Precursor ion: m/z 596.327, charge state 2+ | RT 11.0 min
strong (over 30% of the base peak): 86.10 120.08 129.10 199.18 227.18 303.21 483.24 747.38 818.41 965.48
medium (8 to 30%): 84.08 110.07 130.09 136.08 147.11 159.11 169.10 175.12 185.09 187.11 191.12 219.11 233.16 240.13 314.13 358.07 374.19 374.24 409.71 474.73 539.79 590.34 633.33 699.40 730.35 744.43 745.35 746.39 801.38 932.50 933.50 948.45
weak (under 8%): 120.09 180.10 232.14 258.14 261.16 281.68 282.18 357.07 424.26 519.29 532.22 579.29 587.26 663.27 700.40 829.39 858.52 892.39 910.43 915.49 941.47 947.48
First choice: LLFANNTDKR (secure, 99%)
Chemical formula: C52H86N16O16
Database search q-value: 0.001
Residues the ladder does not order: T7-D8
Marked peaks:
- 84.08: immonium K-NH3
- 86.10: immonium L/I
- 120.08: immonium F
- 175.12: y1
- 191.12: internal FA-CO
- 199.18: a2
- 219.11: internal FA
- 227.18: b2
- 233.16: internal LF-CO
- 261.16: internal LF
- 303.21: y2
- 374.19: y6++
- 374.24: b3
- 409.71: y7++
- 474.73: y8-NH3++
- 483.24: y8++
- 519.29: y4
- 539.79: y9++
- 633.33: y5
- 730.35: y6-NH3
- 747.38: y6
- 801.38: y7-NH3
- 818.41: y7
- 948.45: y8-NH3
- 965.48: y8

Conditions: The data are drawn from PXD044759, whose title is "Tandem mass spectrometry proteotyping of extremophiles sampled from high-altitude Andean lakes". Environmental isolates cultivated from high-altitude Andean lakes were identified by tandem mass spectrometry proteotyping and compared with 16S rRNA gene sequencing. This dataset holds the shotgun proteome of isolate SS13, a potential new genus related to Chromatiaceae/Alteromonadaceae, searched against a Rheinheimera pan-proteome and its own genome-derived database. The sample: organism: unclassified Chromatiaceae bacterium; strain: isolate SS13; material: cells. Digestion was done with trypsin. Tandem mass spectra were obtained on Q Exactive HF.